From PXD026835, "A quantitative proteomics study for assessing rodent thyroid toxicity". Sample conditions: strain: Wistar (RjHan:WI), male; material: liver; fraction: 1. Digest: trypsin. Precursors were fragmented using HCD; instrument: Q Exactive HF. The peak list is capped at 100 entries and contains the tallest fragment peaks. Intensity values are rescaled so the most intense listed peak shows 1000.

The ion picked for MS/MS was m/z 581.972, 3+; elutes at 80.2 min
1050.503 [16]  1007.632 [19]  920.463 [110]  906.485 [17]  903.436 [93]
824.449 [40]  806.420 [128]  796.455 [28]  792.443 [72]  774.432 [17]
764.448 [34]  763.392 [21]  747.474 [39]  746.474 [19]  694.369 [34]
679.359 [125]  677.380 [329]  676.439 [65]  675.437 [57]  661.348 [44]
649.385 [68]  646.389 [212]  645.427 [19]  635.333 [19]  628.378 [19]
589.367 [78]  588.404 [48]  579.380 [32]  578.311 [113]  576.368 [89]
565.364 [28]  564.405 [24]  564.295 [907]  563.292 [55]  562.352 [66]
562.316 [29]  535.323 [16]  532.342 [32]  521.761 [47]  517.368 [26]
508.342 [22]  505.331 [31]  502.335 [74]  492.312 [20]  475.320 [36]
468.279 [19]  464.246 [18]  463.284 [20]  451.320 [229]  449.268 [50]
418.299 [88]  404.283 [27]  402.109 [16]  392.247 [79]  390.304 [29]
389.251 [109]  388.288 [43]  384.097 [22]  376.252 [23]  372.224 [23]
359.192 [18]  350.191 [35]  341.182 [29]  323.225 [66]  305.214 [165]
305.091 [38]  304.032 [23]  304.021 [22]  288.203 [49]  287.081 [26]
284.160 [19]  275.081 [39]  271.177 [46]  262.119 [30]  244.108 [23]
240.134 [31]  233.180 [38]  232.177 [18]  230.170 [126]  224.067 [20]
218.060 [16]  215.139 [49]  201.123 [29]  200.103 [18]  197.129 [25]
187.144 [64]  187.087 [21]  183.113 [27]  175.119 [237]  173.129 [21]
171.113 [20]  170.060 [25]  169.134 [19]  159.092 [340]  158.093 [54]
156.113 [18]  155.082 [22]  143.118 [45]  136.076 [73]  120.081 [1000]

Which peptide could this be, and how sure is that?
(tmtpro)-SGDLFNC(cam)GSLTIR (0.99)

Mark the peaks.
y1 175.119 | y2 288.203 | y3 389.251 | y4 502.335 | y5 589.367 | y6 646.389 | y7 806.420 | y8 920.463 | b1 392.247 | b2 449.268 | b3 564.295 | b4 677.380 | b5 824.449 | y1-NH3 158.093 | y2-NH3 271.177 | y3-NH3 372.224 | y6-H2O 628.378 | y8-NH3 903.436 | y9-NH3 1050.503 | a4 649.385 | a5 796.455 | int SL-CO 173.129 | int SL-H2O 183.113 | int LT-CO 187.144 | int LT-H2O 197.129 | int SL 201.123 | int LT 215.139 | int C(cam)G 218.060 | int FN 262.119 | int NC(cam) 275.081 | int C(cam)GS-H2O 287.081 | int C(cam)GS 305.091 | int GSLT 359.192 | immonium F 120.081 | cleaved tag 305.214

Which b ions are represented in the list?
b1, b2, b3, b4 and b5.

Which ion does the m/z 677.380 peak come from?
The peak at m/z 677.380 is the ion b4, which here means the first 4 residues (SGDL), charge 1+.

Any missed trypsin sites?
None were missed.

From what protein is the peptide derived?
2-oxoisovalerate dehydrogenase subunit beta, mitochondrial (Bckdhb, P35738), residues 169 to 181.